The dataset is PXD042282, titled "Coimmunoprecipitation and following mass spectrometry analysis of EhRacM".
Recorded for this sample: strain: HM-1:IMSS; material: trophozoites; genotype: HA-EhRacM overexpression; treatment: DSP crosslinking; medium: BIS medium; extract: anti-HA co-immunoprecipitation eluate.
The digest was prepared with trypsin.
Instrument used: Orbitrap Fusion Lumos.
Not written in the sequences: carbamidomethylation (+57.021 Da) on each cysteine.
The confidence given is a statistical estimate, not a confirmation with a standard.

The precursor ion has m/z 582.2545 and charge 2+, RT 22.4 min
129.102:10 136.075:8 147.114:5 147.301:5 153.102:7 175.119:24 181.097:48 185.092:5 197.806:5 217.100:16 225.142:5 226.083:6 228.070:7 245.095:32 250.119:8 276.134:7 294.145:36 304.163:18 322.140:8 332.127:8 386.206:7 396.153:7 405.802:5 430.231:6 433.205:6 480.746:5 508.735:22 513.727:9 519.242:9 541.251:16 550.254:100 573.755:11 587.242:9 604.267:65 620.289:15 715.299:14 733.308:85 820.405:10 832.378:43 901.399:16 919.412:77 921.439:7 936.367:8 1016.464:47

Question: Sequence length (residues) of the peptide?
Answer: Its length is 10 residues.

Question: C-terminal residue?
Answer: It is arginine (R).

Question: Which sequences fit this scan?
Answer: M[+15.9949]PSVEGNEER (prob. 0.99)

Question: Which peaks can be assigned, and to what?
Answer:
m/z 175.119: y1
m/z 181.097: b2-CH4SO
m/z 185.092: PS internal
m/z 217.100: a2
m/z 245.095: b2
m/z 304.163: y2
m/z 332.127: b3
m/z 433.205: y3
m/z 508.735: y9^2+
m/z 550.254: parent-CH4SO^2+
m/z 587.242: y5-NH3
m/z 604.267: y5
m/z 715.299: y6-H2O
m/z 733.308: y6
m/z 832.378: y7
m/z 901.399: y8-H2O
m/z 919.412: y8
m/z 1016.464: y9

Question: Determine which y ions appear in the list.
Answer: y1, y2, y3, y5, y6, y7, y8 and y9.

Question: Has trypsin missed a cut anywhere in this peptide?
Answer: Count: 0.

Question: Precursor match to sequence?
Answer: A theoretical m/z of 582.2535 puts the error at +1.7 ppm.